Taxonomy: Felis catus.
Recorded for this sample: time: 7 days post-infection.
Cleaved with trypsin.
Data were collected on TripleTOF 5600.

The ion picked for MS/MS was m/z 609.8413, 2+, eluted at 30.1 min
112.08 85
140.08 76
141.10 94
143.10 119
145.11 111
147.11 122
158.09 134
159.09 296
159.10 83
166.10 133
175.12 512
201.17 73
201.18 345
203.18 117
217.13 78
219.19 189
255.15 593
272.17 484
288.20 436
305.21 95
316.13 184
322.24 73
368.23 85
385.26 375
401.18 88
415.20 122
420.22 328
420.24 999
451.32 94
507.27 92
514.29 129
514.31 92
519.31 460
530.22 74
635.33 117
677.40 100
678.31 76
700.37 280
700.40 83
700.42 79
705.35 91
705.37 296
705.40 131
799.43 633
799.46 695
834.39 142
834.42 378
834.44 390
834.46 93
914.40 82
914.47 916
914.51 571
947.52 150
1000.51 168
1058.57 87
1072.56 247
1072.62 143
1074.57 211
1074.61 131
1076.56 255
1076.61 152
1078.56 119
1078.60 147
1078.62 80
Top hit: (itraq8)-DVWEIPR
Est. probability: 99%
Modified residues: an iTRAQ 8-plex tag on the N-terminus; Precursor mass error: -2.5 ppm; Explained intensity: 43%; Backbone bonds with an ion: 6 of 6; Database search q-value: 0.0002; Protein's organism: Felis catus; Precursor neutral mass: 1217.668 Da
Peaks accounted for:
mz,ion
158.09,y1-NH3
159.09,imm(W)
175.12,y1
255.15,y2-NH3
272.17,y2
305.21,tag ion
316.13,int(WE)
368.23,y3-NH3
385.26,y3
415.20,int(VWE)
420.24,b1
514.29,y4
519.31,b2
677.40,a3
700.37,y5
705.40,b3
799.46,y6
834.44,b4
947.52,b5